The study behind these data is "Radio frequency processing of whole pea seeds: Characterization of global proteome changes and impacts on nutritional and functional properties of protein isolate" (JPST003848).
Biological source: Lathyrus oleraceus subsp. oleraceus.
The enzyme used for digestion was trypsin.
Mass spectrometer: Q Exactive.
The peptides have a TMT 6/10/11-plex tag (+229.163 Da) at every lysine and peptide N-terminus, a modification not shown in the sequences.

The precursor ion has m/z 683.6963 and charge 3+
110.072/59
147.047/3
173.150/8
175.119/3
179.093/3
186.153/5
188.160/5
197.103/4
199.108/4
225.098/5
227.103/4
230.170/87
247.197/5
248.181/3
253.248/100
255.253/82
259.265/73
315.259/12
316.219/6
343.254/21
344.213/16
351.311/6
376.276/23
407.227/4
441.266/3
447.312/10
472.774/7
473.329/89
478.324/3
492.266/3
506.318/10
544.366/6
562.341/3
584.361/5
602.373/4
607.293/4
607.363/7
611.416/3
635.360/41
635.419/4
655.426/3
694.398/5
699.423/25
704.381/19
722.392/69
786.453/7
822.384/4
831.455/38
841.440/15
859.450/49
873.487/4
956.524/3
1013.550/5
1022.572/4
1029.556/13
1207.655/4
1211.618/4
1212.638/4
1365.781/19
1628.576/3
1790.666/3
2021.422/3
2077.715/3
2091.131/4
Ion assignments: 376.276: y1; 473.329: y2; 602.373: y3; 699.423: y4; 786.453: y5; 873.487: y6; 343.254: b1; 506.318: b2; 635.360: b3; 722.392: b4; 859.450: b5; 1029.556: b7; 584.361: y3-H2O; 956.524: y7-CH4SO; 1013.550: y8-CH4SO; 704.381: b4-H2O; 841.440: b5-H2O; 315.259: a1; 478.324: a2; 607.363: a3; 694.398: a4; 831.455: a5; 197.103: int SH-CO; 199.108: int PE-CO; 225.098: int SH; 227.103: int PE; 110.072: imm H; 230.170: intact tag
Peptide: IYESHIGM(+15.99)SSPEPK, probability 0.99
PTMs: oxidation on M8; Molecular formula: C85[13C]8H147N19[15N]2O28S; Mass error: +0.8 ppm; Bonds covered: 12 of 13; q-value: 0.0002; Protein: 1,4-alpha-glucan-branching enzyme 1, chloroplastic/amyloplastic (SBEI, Q41058); Position in protein: 336-349; Stretches of unproven order: I6-G7